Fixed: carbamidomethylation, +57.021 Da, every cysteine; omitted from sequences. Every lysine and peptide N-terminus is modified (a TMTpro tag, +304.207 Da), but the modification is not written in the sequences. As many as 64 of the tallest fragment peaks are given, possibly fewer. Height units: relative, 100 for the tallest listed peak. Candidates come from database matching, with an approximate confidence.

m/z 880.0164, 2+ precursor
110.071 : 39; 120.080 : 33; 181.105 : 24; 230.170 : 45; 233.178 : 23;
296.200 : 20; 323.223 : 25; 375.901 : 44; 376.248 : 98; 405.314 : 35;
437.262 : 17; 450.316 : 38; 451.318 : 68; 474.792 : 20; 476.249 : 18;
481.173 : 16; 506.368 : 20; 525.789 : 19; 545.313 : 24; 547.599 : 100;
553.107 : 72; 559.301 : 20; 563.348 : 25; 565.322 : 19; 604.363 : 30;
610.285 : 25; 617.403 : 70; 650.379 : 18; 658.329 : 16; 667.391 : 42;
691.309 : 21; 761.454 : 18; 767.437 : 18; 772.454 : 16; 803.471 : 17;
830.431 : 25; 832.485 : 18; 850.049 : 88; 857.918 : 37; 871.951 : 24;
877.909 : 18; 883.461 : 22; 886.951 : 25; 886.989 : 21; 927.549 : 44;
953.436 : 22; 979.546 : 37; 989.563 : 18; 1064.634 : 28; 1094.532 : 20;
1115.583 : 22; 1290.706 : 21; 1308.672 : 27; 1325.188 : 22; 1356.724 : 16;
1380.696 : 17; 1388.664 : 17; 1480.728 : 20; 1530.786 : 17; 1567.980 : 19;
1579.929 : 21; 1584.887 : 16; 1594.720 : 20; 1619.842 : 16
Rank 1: ALQQSFLSEK
Chance of being right: 98%
Modified residues: only the fixed ones; Molecular formula: C67[13C]14H133N15[15N]4O23; Mass error: +0.5 ppm; Intensity explained: 25%; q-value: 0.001; Source protein: Plectin (PLEC, Q15149); Protein positions: 2627-2636; Taxon: Homo sapiens; Specificity: one end was not made by the enzyme; Stretches of unproven order: L2-Q3, Q4-S5, S8-E9
Annotated peaks:
- immonium F, 120.08
- b1, 376.25
- y1, 451.32
- int(QSFL), 476.25
- b3, 617.40
- y3-NH3, 650.38
- y3, 667.39
- b5, 832.49
- y5, 927.55
- b6, 979.55
- b9-H2O, 1290.71

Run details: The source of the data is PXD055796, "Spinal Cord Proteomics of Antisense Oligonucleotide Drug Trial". This sample is of Homo sapiens origin. Recorded for this sample: run type: fraction series; material: spinal cord tissue; extract: high-pH reversed-phase peptide fraction; fraction: 06. Digestion of the proteins employed trypsin. The fragmentation method was HCD, and the measurements were made on Orbitrap Astral.